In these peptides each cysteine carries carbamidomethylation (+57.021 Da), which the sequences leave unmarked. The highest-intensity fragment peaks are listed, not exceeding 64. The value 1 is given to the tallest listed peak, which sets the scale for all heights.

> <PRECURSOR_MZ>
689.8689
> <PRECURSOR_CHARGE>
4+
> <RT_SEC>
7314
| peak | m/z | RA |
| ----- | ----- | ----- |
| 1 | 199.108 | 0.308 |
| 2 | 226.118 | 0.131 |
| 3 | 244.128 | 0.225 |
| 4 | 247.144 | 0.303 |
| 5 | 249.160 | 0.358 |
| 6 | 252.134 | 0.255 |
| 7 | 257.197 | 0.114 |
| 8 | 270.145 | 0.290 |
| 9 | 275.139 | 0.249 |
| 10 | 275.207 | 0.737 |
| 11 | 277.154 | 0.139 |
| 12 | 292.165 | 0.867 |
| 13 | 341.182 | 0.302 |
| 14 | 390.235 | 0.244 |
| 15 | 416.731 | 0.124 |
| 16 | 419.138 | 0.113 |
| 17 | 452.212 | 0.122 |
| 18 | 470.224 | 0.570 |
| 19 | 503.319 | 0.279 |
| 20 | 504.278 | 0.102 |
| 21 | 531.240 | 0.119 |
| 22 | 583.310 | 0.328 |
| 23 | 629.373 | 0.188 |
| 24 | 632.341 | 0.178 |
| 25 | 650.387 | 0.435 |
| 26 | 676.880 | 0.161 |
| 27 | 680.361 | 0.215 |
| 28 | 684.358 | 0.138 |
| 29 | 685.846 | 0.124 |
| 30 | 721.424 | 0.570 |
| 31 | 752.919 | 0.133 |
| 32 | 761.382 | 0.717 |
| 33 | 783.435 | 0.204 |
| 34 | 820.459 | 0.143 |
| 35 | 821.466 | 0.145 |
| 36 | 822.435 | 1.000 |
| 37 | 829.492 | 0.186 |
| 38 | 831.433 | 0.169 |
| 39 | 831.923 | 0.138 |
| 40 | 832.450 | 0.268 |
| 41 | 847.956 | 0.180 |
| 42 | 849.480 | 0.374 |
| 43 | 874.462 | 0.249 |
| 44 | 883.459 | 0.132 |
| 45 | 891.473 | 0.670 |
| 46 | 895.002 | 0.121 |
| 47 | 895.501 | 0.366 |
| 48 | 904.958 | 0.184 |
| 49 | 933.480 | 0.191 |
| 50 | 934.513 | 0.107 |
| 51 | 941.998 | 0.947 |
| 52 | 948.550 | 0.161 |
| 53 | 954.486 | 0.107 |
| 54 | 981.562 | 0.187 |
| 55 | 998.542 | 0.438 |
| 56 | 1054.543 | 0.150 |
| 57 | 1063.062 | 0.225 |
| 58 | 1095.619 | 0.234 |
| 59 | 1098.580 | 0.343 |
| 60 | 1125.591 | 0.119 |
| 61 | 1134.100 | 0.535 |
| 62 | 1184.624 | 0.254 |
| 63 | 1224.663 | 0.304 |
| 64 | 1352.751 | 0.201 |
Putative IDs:
1. YKPTAAEITSENVKEFVQAFLDKK, 99%
Formula: C126H198N30O39 | Mass error: +1.2 ppm | Intensity explained: 81% | Cleavages seen: 20 of 23 | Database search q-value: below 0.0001 | Order not shown by the fragments: Y1-K2, N12-V13
Peak annotations: 199.108 is internal PT, 244.128 is internal DK, 247.144 is internal FV, 252.134 is internal PTA-H2O, 257.197 is y(2)-H2O, 270.145 is internal PTA, 275.139 is b(2)-NH3, 275.207 is y(2), 292.165 is b(2), 341.182 is internal PTAA, 390.235 is y(3), 416.731 is y(7)-NH3 2+, 470.224 is internal PTAAE, 503.319 is y(4), 504.278 is internal VKEF, 583.310 is internal PTAAEI, 632.341 is b(6), 650.387 is y(5), 676.880 is y(11) 2+, 721.424 is y(6), 761.382 is b(7), 783.435 is y(13) 2+, 822.435 is y(22) 3+, 832.450 is y(7)-NH3, 847.956 is y(14) 2+, 849.480 is y(7), 874.462 is b(8), 891.473 is y(15) 2+, 904.958 is b(16) 2+, 933.480 is y(16)-NH3 2+, 941.998 is y(16) 2+, 948.550 is y(8), 954.486 is b(17) 2+, 998.542 is y(17) 2+, 1054.543 is y(18)-NH3 2+, 1063.062 is y(18) 2+, 1095.619 is y(9), 1098.580 is y(19) 2+, 1125.591 is y(20)-NH3 2+, 1134.100 is y(20) 2+, 1184.624 is y(21) 2+, 1224.663 is y(10), 1352.751 is y(11)

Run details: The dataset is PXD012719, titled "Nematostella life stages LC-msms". Species of origin: Nematostella vectensis. The sample was digested using trypsin. Acquisition: HCD on Q Exactive.